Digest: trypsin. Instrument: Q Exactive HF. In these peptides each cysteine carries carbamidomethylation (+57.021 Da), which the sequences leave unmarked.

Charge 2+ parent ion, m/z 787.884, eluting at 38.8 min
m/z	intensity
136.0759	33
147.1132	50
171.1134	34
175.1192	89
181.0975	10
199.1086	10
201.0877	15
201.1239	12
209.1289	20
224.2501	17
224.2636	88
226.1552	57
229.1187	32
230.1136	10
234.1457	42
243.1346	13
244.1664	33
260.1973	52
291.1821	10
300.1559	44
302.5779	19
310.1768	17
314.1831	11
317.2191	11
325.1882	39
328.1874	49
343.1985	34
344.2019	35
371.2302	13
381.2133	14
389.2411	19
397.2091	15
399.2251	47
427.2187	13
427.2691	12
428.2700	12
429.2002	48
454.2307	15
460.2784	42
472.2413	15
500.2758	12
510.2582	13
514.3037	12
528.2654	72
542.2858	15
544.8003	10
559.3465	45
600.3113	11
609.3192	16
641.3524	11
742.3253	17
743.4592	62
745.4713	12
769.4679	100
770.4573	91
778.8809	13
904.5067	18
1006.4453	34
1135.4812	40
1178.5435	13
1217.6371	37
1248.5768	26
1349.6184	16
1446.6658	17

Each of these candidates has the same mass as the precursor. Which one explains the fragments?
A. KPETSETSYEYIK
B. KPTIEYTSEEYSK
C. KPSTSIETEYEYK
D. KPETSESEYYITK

B: KPTIEYTSEEYSK.

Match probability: 99%
Interpreted peaks:
- 147.1132: y1
- 234.1457: y2
- 397.2091: y3
- 742.3253: y6
- 1006.4453: y8
- 1135.4812: y9
- 1248.5768: y10
- 1349.6184: y11
- 1446.6658: y12
- 226.1552: b2
- 209.1289: b2-NH3
- 310.1768: b3-NH3
- 778.8809: precursor-H2O++
- 136.0759: imm(Y)